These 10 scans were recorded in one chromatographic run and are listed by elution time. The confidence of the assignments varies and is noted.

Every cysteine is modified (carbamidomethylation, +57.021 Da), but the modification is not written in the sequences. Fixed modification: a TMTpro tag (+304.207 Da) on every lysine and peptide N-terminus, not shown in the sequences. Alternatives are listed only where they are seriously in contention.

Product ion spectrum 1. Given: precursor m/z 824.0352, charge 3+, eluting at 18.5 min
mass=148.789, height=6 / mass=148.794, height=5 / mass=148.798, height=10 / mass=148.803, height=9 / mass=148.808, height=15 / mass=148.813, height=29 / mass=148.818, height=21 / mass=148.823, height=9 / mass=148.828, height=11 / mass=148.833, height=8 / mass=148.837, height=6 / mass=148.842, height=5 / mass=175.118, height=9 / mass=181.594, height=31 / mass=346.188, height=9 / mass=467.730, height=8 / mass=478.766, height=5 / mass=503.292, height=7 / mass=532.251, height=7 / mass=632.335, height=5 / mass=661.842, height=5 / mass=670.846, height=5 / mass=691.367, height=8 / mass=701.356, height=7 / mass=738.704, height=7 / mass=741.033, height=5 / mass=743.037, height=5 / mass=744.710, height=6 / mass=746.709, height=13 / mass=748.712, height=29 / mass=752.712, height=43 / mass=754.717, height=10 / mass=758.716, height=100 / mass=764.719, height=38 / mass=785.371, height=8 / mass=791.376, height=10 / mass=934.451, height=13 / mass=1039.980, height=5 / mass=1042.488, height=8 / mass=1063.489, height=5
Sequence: RDDQDEVSS[+79.9663]VRS[+79.9663]EGGTIR
Posterior probability: 50%
Close rivals: RDDQDEVS[+79.9663]SVRS[+79.9663]EGGTIR [35%]; RDDQDEVS[+79.9663]S[+79.9663]VRSEGGTIR [5%]
Fragment ions for the leading candidate: y(1) 175.118; b(3)++ 346.188; b(5)++ 467.730; y(9)-H3PO4++ 478.766; y(5) 503.292; b(6)++ 532.251; y(6) 632.335; b(3) 691.367; y(7)-H3PO4 701.356; p-H3PO4+++ 791.376; b(5) 934.451; b(6) 1063.489

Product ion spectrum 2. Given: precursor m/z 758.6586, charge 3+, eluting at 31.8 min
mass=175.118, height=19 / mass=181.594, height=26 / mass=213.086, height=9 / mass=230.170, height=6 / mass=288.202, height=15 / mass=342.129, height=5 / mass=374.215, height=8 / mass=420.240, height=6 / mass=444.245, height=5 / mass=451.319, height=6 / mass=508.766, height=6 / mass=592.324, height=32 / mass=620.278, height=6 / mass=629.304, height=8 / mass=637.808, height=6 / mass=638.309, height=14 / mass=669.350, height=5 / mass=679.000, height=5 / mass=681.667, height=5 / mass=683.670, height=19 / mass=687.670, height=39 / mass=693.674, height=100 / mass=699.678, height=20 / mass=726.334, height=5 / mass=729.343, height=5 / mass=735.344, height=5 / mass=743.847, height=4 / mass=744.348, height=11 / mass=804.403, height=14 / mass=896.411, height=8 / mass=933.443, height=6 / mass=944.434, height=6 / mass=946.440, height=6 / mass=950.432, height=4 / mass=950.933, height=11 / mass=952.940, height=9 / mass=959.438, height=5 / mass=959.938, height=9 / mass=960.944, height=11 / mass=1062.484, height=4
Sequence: TGEPDEEEGT[+79.9663]FRSS[+79.9663]IR
Posterior probability: 40%
Close rivals: TGEPDEEEGTFRS[+79.9663]S[+79.9663]IR [30%]; TGEPDEEEGT[+79.9663]FRS[+79.9663]SIR [20%]
Fragment ions for the leading candidate: y(1) 175.118; y(2) 288.202; y(6)-H3PO4++ 374.215; b(3) 592.324; b(5) 804.403; b(6) 933.443; b(7) 1062.484

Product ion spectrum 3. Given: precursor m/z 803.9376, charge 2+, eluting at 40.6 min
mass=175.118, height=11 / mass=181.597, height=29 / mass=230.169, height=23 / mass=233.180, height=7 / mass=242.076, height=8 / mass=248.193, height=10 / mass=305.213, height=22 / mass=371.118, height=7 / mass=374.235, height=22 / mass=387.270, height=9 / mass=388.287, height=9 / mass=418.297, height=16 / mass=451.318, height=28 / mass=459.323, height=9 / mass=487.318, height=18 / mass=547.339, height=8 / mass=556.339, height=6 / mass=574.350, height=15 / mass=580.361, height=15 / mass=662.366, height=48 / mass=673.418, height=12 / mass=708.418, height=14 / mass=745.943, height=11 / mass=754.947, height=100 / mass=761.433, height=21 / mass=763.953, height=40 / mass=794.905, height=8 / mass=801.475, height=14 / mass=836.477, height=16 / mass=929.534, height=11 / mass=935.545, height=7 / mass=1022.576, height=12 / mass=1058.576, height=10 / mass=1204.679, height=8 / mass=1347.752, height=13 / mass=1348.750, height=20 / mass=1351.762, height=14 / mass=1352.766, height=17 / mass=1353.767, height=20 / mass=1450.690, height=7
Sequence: S[+79.9663]ISVQQEK
Posterior probability: 99%
Fragment ions: intact tag 305.213; y(1) 451.318; b(2)-H3PO4 487.318; b(3)-H3PO4 574.350; y(2) 580.361; b(4)-H3PO4 673.418; y(3) 708.418; p-H3PO4++ 754.947; b(5)-H3PO4 801.475; y(4) 836.477; b(6)-H3PO4 929.534; y(5) 935.545; y(6) 1022.576; b(7)-H3PO4 1058.576

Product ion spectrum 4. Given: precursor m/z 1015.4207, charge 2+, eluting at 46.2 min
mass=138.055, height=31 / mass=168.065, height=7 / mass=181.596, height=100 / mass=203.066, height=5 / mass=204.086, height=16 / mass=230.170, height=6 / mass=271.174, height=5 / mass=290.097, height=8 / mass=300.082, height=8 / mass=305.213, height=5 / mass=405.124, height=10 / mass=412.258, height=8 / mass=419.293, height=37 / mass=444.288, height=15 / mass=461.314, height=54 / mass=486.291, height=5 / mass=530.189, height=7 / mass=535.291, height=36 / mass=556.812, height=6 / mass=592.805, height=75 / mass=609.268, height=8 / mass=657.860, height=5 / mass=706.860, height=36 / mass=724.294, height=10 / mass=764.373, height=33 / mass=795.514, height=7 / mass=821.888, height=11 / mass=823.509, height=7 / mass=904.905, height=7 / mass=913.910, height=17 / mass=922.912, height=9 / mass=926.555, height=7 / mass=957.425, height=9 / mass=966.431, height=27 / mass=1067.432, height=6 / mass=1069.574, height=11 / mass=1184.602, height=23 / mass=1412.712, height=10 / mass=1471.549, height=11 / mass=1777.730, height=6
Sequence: RPPPAMDDLDDDS[+79.9663]DS
Posterior probability: 95%
Close rivals: RPPPAMDDLDDDSDS[+79.9663] [5%]
Fragment ions for the leading candidate: y(2)-H2O 203.066; y(3)-H3PO4 290.097; intact tag 305.213; y(4)-H3PO4 405.124; b(1) 461.314; int(PAMDD) 530.189; b(7)++ 535.291; b(8)++ 592.805; int(PPPAMD) 609.268; b(10)++ 706.860; b(11)++ 764.373; a(5) 795.514; b(12)++ 821.888; b(5) 823.509; b(14)-H3PO4++ 913.910; p-H3PO4++ 966.431; b(7) 1069.574; b(8) 1184.602; b(10) 1412.712; y(14)-H3PO4 1471.549

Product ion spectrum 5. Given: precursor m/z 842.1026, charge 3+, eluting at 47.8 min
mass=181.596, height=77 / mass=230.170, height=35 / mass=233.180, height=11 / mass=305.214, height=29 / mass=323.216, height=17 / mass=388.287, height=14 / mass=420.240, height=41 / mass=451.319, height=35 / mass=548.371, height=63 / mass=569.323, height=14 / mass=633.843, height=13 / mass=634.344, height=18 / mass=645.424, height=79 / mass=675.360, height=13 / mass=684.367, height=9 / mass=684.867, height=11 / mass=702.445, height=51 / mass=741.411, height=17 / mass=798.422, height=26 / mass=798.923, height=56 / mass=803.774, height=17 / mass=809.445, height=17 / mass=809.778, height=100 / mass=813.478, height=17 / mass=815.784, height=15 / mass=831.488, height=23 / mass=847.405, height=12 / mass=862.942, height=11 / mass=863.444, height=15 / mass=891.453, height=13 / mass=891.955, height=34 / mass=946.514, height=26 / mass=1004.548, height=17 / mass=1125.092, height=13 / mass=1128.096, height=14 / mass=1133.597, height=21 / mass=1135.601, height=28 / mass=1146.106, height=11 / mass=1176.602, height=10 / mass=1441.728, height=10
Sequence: DSKS[+79.9663]EETLDEGPPK
Posterior probability: 70%
Close rivals: DS[+79.9663]KSEETLDEGPPK [30%]
Fragment ions for the leading candidate: intact tag 305.214; y(3)++ 323.216; b(1) 420.240; y(1) 451.319; y(2) 548.371; b(5)-H3PO4++ 569.323; b(6)-H3PO4++ 633.843; b(6)-H3PO4++ 13C 634.344; y(3) 645.424; b(7)-H3PO4++ 684.367; b(7)-H3PO4++ 13C 684.867; y(4) 702.445; b(9)-H3PO4++ 798.422; p-H3PO4+++ 809.445; y(5)-H2O 813.478; y(5) 831.488; b(9)++ 847.405; b(10)-H3PO4++ 862.942; b(10)-H3PO4++ 13C 863.444; b(11)-H3PO4++ 891.453; y(6) 946.514

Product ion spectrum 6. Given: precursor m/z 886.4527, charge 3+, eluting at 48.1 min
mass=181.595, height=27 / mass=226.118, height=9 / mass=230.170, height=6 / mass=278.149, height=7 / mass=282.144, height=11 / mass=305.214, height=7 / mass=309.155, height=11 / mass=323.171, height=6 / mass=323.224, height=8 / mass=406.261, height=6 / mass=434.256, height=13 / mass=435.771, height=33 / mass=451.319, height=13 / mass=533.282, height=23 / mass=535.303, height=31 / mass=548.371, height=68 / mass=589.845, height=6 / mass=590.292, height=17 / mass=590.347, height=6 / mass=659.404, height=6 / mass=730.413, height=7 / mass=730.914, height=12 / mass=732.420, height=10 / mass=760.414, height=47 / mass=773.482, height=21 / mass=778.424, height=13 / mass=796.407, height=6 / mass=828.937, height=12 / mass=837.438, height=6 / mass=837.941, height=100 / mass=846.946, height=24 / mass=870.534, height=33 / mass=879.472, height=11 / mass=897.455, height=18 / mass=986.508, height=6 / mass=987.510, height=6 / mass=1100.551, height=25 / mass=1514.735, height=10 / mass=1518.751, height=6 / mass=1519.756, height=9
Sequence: ETPQPEGGPPSPAGT[+79.9663]PPQPK
Posterior probability: 80%
Close rivals: ETPQPEGGPPS[+79.9663]PAGTPPQPK [15%]
Fragment ions for the leading candidate: int(PQ) 226.118; int(PPS) 282.144; intact tag 305.214; int(GGPP) 309.155; int(PQP) 323.171; a(1) 406.261; b(1) 434.256; y(5)++ 435.771; y(1) 451.319; b(2) 535.303; y(2) 548.371; y(9)-H3PO4++ 589.845; y(9)-H3PO4++ 13C 590.347; y(3)-NH3 659.404; y(12)-H3PO4++ 730.413; y(12)-H3PO4++ 13C 730.914; a(4) 732.420; b(4) 760.414; y(4) 773.482; y(5) 870.534; b(6) 986.508; b(6) 13C 987.510; b(8) 1100.551

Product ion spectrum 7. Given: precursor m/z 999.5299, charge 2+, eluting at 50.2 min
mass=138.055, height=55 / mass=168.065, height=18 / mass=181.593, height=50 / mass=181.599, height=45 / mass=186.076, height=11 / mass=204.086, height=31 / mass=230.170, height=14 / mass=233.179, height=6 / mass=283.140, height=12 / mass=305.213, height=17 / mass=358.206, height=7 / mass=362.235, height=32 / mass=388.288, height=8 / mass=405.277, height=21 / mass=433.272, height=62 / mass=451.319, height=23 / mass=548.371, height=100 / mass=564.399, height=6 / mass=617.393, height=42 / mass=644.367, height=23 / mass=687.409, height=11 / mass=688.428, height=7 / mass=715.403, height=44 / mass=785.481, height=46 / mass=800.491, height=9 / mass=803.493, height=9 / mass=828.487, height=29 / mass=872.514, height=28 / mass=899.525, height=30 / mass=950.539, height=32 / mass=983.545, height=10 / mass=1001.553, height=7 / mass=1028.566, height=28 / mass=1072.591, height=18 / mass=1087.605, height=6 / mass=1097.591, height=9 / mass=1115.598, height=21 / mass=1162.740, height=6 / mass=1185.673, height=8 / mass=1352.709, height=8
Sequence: GAPNALAESPAS[+79.9663]PK
Posterior probability: 99%
Fragment ions: int(APN) 283.140; intact tag 305.213; b(1) 362.235; a(2) 405.277; b(2) 433.272; y(1) 451.319; y(2) 548.371; y(3)-H3PO4 617.393; b(4) 644.367; a(5) 687.409; y(4)-H3PO4 688.428; b(5) 715.403; y(5)-H3PO4 785.481; a(6) 800.491; b(6) 828.487; y(6)-H3PO4 872.514; b(7) 899.525; p-H3PO4++ 950.539; y(7)-H3PO4 1001.553; b(8) 1028.566; y(8)-H3PO4 1072.591; a(9) 1087.605; b(9)-H2O 1097.591; b(9) 1115.598; y(9)-H3PO4 1185.673; b(12)-H3PO4 1352.709

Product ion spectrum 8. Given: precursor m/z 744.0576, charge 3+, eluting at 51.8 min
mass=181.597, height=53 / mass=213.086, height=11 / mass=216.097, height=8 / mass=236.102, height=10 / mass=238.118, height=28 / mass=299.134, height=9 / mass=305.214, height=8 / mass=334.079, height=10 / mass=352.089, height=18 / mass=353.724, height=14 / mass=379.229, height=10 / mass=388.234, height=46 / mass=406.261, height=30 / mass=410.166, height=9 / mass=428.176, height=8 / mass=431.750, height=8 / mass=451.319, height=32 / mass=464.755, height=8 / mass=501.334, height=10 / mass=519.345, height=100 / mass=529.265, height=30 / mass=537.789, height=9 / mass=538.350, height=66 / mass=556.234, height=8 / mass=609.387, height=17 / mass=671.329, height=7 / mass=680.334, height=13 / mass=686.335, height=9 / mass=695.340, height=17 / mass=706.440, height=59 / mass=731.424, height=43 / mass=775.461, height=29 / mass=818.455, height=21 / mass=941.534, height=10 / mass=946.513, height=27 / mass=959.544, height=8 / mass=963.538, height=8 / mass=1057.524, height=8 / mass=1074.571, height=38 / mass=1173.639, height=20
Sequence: TLPDSQQVPSS[+79.9663]PASK
Posterior probability: 95%
Fragment ions: int(PD) 213.086; int(SQ) 216.097; intact tag 305.214; int(PSS[+79.9663]-H2O) 334.079; int(PSS[+79.9663]) 352.089; y(4)++ 353.724; y(5)-H3PO4++ 388.234; b(1) 406.261; int(PDSQ) 428.176; y(6)-H3PO4++ 431.750; y(1) 451.319; b(2)-H2O 501.334; b(2) 519.345; y(7)++ 529.265; y(2) 538.350; int(PDSQQ) 556.234; y(3) 609.387; y(4) 706.440; b(4) 731.424; y(5)-H3PO4 775.461; b(5) 818.455; b(6) 946.513; y(7)-H3PO4 959.544; y(7) 1057.524; b(7) 1074.571; b(8) 1173.639

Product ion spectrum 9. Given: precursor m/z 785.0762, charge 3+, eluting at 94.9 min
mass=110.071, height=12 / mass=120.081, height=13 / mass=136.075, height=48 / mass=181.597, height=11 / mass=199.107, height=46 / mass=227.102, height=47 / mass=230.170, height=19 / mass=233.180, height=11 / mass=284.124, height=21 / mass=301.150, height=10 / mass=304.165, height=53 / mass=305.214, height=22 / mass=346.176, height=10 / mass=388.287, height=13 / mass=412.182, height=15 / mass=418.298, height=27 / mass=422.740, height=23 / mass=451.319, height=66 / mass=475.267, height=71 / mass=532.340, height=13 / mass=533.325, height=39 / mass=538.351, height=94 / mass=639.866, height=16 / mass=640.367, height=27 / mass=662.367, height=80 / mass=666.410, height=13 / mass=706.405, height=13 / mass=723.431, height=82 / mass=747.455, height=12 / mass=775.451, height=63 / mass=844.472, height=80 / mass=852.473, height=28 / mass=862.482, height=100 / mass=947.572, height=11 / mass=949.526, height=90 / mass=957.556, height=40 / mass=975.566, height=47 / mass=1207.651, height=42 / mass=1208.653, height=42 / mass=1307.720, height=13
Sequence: IDELSLYS[+79.9663]VPEGQSK
Posterior probability: 95%
Fragment ions: immonium Y 136.075; int(PE-CO) 199.107; int(PE) 227.102; int(PEG) 284.124; intact tag 305.214; int(PEGQ) 412.182; b(1) 418.298; y(1) 451.319; y(6)++ 475.267; b(2) 533.325; y(2) 538.351; b(3) 662.367; y(3) 666.410; y(4)-NH3 706.405; y(4) 723.431; a(4) 747.455; b(4) 775.451; b(5)-H2O 844.472; y(5) 852.473; b(5) 862.482; a(6) 947.572; y(6) 949.526; b(6)-H2O 957.556; b(6) 975.566; b(8)-H3PO4 1207.651; b(8)-H3PO4 13C 1208.653

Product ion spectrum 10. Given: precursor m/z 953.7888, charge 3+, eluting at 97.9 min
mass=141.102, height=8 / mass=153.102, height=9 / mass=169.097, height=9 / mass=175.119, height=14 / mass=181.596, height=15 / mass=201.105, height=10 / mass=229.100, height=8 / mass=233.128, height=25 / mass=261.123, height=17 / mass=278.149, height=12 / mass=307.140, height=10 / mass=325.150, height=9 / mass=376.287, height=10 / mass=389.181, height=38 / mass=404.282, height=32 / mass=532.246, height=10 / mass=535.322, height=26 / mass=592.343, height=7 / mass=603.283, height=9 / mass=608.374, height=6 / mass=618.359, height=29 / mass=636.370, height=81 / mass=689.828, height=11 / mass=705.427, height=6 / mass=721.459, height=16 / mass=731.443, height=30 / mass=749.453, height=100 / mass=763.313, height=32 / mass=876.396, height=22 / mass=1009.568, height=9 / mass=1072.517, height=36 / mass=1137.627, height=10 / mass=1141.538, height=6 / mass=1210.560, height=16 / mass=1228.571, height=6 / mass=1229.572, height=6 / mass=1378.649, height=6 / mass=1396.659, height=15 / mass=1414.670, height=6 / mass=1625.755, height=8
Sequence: VMTIPYQPMPASS[+79.9663]PVICAGGQDR
Posterior probability: 95%
Fragment ions: int(PA-CO) 141.102; int(PA) 169.097; y(1) 175.119; int(PM-CO) 201.105; int(PM) 229.100; int(PY-CO) 233.128; int(PY) 261.123; a(1) 376.287; int(PYQ) 389.181; b(1) 404.282; y(5) 532.246; b(2) 535.322; y(6) 603.283; a(3) 608.374; b(3)-H2O 618.359; b(3) 636.370; a(4) 721.459; b(4)-H2O 731.443; b(4) 749.453; y(7) 763.313; y(8) 876.396; b(6) 1009.568; y(10) 1072.517; b(7) 1137.627; y(11)-H3PO4 1141.538; y(12)-H3PO4 1228.571; y(12)-H3PO4 13C 1229.572; y(14)-H3PO4 1396.659

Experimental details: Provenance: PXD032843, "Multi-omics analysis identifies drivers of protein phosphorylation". Taxonomy: Mus musculus. Urea lysis, reduction/alkylation, Lys-C/trypsin digestion, TMT16plex (heart, kidney) or TMT11plex (liver) labelling with pooled reference channel, Fe-NTA phosphopeptide enrichment; nanoLC on Orbitrap Eclipse/Lumos, SPS-MS3, FAIMS. Sample details: strain: Collaborative Cross strains (mixed in multiplex); material: heart; treatment: fasted 6 hours; extract: Fe-NTA phosphopeptide enrichment; multiplexed samples: male and female mice of 58 Collaborative Cross strains plus pooled reference. enzyme=trypsin. Peptides were fragmented with HCD.